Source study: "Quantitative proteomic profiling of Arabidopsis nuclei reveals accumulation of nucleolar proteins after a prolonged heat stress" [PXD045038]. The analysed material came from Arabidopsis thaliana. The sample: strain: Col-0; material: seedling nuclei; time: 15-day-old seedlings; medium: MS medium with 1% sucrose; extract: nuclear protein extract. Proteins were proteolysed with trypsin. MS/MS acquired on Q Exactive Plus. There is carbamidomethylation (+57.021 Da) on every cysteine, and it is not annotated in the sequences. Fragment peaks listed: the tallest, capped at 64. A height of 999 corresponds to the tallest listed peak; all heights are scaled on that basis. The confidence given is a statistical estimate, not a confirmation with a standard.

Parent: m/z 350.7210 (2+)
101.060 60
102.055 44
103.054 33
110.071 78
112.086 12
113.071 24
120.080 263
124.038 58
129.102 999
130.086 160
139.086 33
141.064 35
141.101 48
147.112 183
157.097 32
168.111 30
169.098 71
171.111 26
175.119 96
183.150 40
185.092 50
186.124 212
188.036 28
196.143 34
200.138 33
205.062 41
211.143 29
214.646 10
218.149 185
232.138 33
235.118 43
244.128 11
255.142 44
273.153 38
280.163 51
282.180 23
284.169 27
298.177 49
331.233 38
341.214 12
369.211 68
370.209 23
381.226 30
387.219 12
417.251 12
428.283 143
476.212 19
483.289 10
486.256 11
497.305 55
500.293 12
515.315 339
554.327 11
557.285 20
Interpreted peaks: 129.102 is y1-H2O+ | 515.315 is y5+ | 186.124 is b2+ | 218.149 is y2+ | 147.112 is y1+ | 130.086 is y1-NH3+ | 428.283 is y4+ | 169.098 is b2-NH3+ | 369.211 is SPIA internal | 497.305 is y5-H2O+ | 280.163 is SPI-H2O internal | 298.177 is SPI internal | 255.142 is b3-H2O+ | 331.233 is y3+ | 273.153 is b3+ | 200.138 is y2-H2O+ | 168.111 is b2-H2O+ | 282.180 is PIA internal | 370.209 is b4+ | 554.327 is b6+ | 483.289 is b5+ | 214.646 is y4++
Top candidate: GKSPIAK, very high
Modifications: none; Chemical formula: C31H57N9O9; Calculated mass: 699.4279 Da; Error: -0.7 ppm; Bonds covered: 5 of 6